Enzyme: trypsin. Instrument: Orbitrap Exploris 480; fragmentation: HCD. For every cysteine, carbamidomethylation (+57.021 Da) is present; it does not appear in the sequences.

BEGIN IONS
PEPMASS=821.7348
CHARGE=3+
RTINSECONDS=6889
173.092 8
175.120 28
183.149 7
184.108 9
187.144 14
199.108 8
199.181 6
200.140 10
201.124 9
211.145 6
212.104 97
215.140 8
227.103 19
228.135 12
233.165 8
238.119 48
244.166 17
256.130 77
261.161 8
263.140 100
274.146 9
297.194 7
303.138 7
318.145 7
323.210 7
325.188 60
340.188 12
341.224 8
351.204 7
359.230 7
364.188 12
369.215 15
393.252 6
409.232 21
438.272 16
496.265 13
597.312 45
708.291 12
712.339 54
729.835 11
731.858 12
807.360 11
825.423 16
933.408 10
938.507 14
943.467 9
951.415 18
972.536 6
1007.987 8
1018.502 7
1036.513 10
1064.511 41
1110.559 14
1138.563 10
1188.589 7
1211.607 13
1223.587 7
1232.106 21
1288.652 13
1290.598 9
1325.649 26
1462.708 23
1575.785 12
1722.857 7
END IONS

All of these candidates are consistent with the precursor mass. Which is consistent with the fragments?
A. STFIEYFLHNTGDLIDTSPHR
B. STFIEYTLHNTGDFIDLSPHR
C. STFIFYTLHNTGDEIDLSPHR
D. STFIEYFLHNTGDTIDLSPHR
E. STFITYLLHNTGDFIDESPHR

STFIEYFLHNTGDLIDTSPHR, listed as A. Ion types: b and y; matched: 18 for A, 8 for B, 9 for C, 16 for D and 6 for E.

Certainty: near certain
Fragment matches: 175.120 = y1 | 409.232 = y3 | 496.265 = y4 | 597.312 = y5 | 712.339 = y6 | 825.423 = y7 | 938.507 = y8 | 1110.559 = y10 | 1211.607 = y11 | 1325.649 = y12 | 1462.708 = y13 | 731.858 = y13++ | 1575.785 = y14 | 1722.857 = y15 | 943.467 = y16++ | 1007.987 = y17++ | 1188.589 = y20++ | 1138.563 = b9 | 1036.513 = y9-NH3 | 318.145 = b3-H2O | 1232.106 = precursor++